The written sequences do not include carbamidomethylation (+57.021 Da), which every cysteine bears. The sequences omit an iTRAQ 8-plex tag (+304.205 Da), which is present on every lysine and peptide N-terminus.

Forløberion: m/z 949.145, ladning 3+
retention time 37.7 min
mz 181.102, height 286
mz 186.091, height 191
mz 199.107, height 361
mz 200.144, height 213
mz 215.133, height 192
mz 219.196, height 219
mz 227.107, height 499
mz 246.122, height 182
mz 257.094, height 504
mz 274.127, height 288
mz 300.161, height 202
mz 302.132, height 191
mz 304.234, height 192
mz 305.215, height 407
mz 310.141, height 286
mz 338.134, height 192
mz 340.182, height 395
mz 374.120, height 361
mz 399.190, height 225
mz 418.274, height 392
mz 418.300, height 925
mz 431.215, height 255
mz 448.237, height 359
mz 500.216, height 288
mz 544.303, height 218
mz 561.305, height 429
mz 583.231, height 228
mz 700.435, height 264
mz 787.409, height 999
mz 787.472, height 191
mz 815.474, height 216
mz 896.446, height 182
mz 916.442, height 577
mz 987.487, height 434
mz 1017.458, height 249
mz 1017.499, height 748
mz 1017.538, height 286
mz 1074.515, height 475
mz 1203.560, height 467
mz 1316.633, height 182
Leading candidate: LGPQDSDPTEANLESAEPELCIR - 0.90
Modified residues: only the fixed ones
Calculated monoisotopic mass: 2844.3754 Da
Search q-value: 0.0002
Measured neutral mass: 2844.413 Da
Order not shown by the fragments: G2-Q4, D5-D7, P8-N12, P18-E19, C21-R23
Peak labels:
448.237	y3
561.305	y4
787.409	y6
916.442	y7
987.487	y8
1074.515	y9
1203.560	y10
1316.633	y11
418.300	b1
700.435	b4
1017.499	b7
431.215	y3-17
199.107	int. PT
302.132	int. TEA
340.182	int. PEL
500.216	int. PELC

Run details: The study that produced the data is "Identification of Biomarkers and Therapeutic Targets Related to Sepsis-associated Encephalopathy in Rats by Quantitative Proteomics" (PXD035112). The sample is from Rattus norvegicus. Whole brains (3 pooled per tube) lysed in SDS buffer, reduced, alkylated, trypsin digested, iTRAQ 8-plex labelled, high-pH reversed-phase fractionated into 12 fractions, nano-LC C18 with data-dependent acquisition on a TripleTOF 5600. The sample: strain: Sprague-Dawley; material: whole brain tissue; time: 24 h after surgery; mixed groups: cecal ligation and puncture sepsis and sham surgery. Proteolysis was carried out with trypsin. Run on TripleTOF 5600.